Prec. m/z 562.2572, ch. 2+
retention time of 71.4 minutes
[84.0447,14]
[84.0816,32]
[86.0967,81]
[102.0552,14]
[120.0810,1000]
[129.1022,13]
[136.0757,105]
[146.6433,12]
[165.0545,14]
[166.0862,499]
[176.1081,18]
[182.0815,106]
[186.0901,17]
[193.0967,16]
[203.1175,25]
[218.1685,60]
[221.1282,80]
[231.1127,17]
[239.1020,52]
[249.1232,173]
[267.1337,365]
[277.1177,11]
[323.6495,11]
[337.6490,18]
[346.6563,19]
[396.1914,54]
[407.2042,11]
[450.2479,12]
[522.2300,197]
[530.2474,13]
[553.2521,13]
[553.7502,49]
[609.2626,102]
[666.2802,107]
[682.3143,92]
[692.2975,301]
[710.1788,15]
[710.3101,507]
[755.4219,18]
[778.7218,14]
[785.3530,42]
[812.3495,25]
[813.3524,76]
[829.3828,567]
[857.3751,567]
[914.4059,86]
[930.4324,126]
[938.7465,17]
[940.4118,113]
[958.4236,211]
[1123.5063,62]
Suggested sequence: RYSDSTFTF (confident)
Monoisotopic mass: 1122.4982 Da; Error: +1.5 ppm; Source protein: Protein mono-ADP-ribosyltransferase PARP8 (PARP8, Q8N3A8); Protein positions: 33-41; Observed mass: 1122.500 Da; Stretches of unproven order: R1-S3
What each peak is:
[84.0447,14] "?"
[84.0816,32] "?"
[86.0967,81] "?"
[102.0552,14] "?"
[120.0810,1000] "F immonium"
[129.1022,13] "?"
[136.0757,105] "Y immonium"
[146.6433,12] "?"
[165.0545,14] "?"
[166.0862,499] "y1"
[176.1081,18] "?"
[182.0815,106] "?"
[186.0901,17] "?"
[193.0967,16] "?"
[203.1175,25] "?"
[218.1685,60] "?"
[221.1282,80] "?"
[231.1127,17] "?"
[239.1020,52] "?"
[249.1232,173] "y2-18"
[267.1337,365] "y2"
[277.1177,11] "?"
[323.6495,11] "?"
[337.6490,18] "?"
[346.6563,19] "b6-18^2"
[396.1914,54] "y3-18"
[407.2042,11] "b3"
[450.2479,12] "?"
[522.2300,197] "b4"
[530.2474,13] "?"
[553.2521,13] "precursor-18^2"
[553.7502,49] "?"
[609.2626,102] "b5"
[666.2802,107] "?"
[682.3143,92] "a6"
[692.2975,301] "b6-18"
[710.1788,15] "?"
[710.3101,507] "b6"
[755.4219,18] "?"
[778.7218,14] "?"
[785.3530,42] "?"
[812.3495,25] "?"
[813.3524,76] "?"
[829.3828,567] "a7"
[857.3751,567] "b7"
[914.4059,86] "?"
[930.4324,126] "a8"
[938.7465,17] "?"
[940.4118,113] "b8-18"
[958.4236,211] "b8"
[1123.5063,62] "precursor"

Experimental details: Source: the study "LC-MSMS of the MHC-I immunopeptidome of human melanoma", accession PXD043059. Sample source (organism): Homo sapiens. The sample: extract: MHC class I immunoprecipitated peptides. No protease digestion was performed before the peptides were measured. The measurements were made on orbitrap.